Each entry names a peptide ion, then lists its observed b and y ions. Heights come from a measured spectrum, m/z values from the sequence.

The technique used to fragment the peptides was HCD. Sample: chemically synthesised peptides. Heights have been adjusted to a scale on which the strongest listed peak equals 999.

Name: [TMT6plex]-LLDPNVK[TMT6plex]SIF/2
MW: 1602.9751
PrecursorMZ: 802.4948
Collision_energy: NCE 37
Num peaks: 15
343.254 320 b1
456.338 160 b2
571.365 999 b3
619.897 150 b7^2
663.413 180 b8^2
668.418 100 b4
719.955 100 b9^2
723.460 120 y4
782.461 60 b5
822.529 50 y5
881.529 50 b6
936.572 20 y6
1033.624 529 y7
1148.651 60 y8
1261.735 60 y9

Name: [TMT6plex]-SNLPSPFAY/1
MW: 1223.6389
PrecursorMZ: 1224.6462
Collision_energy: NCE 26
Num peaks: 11
317.202 30 b1
431.245 170 b2
497.239 130 y4
544.329 999 b3
584.271 20 y5
641.382 70 b4
681.324 250 y6
728.414 599 b5
794.408 90 y7
972.535 340 b7
1043.572 599 b8

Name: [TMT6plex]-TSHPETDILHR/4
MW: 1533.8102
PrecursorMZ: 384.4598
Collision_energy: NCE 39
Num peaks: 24
156.593 190 y2^2
175.119 799 y1
213.135 70 y3^2
252.145 100 y6^3
269.677 30 y4^2
278.158 160 b3^2
312.178 999 y2
326.684 30 b4^2
327.190 20 y5^2
327.510 20 y8^3
331.218 300 b1
377.714 120 y6^2
391.206 390 b5^2
418.250 689 b2
425.262 539 y3
441.730 70 b6^2
442.235 30 y7^2
499.243 500 b7^2
538.346 110 y4
555.309 679 b3
653.373 60 y5
754.421 80 y6
883.463 50 y7
997.479 10 b7

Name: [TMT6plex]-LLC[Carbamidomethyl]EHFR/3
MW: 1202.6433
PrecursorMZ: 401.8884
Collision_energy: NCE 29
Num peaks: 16
175.119 320 y1
230.127 519 y3^2
294.648 40 y4^2
322.187 879 y2
343.254 869 b1
374.663 110 y5^2
431.205 120 y6^2
441.739 130 b5^2
456.338 999 b2
459.246 909 y3
515.273 20 b6^2
588.289 380 y4
616.369 340 b3
745.412 280 b4
748.320 220 y5
861.404 100 y6

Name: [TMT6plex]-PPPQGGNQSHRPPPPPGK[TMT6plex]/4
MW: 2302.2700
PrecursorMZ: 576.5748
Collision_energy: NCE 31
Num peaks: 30
265.679 46 y3^2
314.205 93 y4^2
327.223 70 b1
362.731 70 y5^2
376.276 93 y1
411.258 93 y6^2
433.297 139 y2
459.784 186 y7^2
462.579 116 b11^3
494.930 395 b12^3
514.290 46 y12^3
527.281 534 b13^3
530.350 999 y3
533.297 46 y13^3
537.835 93 y8^2
552.304 70 y14^3
559.632 418 b14^3
591.983 116 b15^3
606.364 139 y9^2
627.403 558 y4
649.387 139 b4
649.880 256 y10^2
693.365 256 b11^2
706.409 46 b5
713.909 116 y11^2
724.456 93 y5
763.430 70 b6
799.442 46 y13^2
827.952 163 y14^2
877.473 93 b7

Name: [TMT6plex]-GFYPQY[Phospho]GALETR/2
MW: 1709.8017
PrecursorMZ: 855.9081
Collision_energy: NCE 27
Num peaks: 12
175.119 330 y1
276.167 999 y2
287.192 200 b1
405.209 140 y3
434.260 519 b2
518.293 90 y4
597.323 869 b3
822.435 120 b5
1065.464 50 b6
1114.493 330 y9
1193.523 70 b8
1277.556 60 y10

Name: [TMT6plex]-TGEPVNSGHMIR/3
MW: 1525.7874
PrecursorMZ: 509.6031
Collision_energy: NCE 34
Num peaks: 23
175.119 150 y1
278.655 90 y4^2
288.203 40 y2
307.166 40 y5^2
331.218 20 b1
350.682 50 y6^2
388.239 50 b2
407.703 50 y7^2
419.243 110 y3
505.764 40 y9^2
517.282 999 b3
554.783 20 b9^2
556.302 100 y4
613.324 120 y5
614.335 100 b4
676.845 20 b11^2
700.356 200 y6
713.403 140 b5
814.399 370 y7
827.446 50 b6
913.467 20 y8
914.478 30 b7
971.500 30 b8

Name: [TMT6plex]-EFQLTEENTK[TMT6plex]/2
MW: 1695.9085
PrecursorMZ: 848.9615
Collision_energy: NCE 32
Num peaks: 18
359.213 100 b1
376.276 50 y1
477.323 40 y2
506.281 50 b2
591.366 50 y3
634.340 110 b3
720.409 50 y4
747.424 50 b4
848.472 30 b5
849.452 999 y5
950.499 70 y6
977.514 30 b6
1063.583 40 y7
1106.557 30 b7
1191.642 20 y8
1220.600 20 b8
1321.647 10 b9
1338.710 30 y9

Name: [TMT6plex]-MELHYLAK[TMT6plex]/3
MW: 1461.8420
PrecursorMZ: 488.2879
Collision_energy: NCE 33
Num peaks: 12
361.211 60 b1
370.702 869 b4^2
376.276 340 y1
430.763 40 y5^2
447.313 999 y2
452.233 160 b5^2
490.253 509 b2
508.775 30 b6^2
560.397 689 y3
603.337 899 b3
723.460 300 y4
740.396 180 b4

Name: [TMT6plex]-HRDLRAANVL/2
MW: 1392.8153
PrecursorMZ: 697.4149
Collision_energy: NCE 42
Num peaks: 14
132.102 40 y1
231.170 90 y2
367.229 180 b1
454.275 140 b5^2
489.793 70 b6^2
523.330 160 b2
525.312 100 b7^2
582.333 230 b8^2
631.868 120 b9^2
638.357 509 b3
643.389 310 y6
751.441 70 b4
756.473 999 y7
871.500 170 y8

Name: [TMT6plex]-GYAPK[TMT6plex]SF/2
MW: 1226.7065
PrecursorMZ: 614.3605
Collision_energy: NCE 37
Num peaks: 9
287.192 250 b1
450.255 589 b2
488.305 210 b5^2
521.292 849 b3
531.821 250 b6^2
610.376 80 y3
707.429 999 y4
778.466 320 y5
941.529 100 y6

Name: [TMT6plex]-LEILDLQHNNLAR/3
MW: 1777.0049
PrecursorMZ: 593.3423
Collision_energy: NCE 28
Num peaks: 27
175.119 160 y1
246.156 59 y2
343.254 34 b1
359.240 50 y3
362.696 730 y6^2
426.725 101 y7^2
472.297 134 b2
473.283 151 y4
483.267 638 y8^2
540.781 76 y9^2
585.381 327 b3
587.326 999 y5
596.350 218 b8^2
653.372 109 b9^2
653.865 84 y11^2
698.465 126 b4
710.393 92 b10^2
718.386 17 y12^2
724.385 672 y6
766.935 76 b11^2
802.454 101 b12^2
813.492 839 b5
852.443 151 y7
926.576 201 b6
965.528 25 y8
1054.635 210 b7
1080.554 42 y9

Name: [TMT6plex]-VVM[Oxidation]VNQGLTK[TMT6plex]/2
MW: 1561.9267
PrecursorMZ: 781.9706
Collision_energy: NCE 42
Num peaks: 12
329.239 999 b1
376.276 420 y1
428.307 509 b2
477.323 270 y2
575.342 70 b3
590.407 70 y3
647.429 170 y4
674.411 10 b4
775.488 60 y5
889.530 90 y6
916.512 10 b6
988.599 40 y7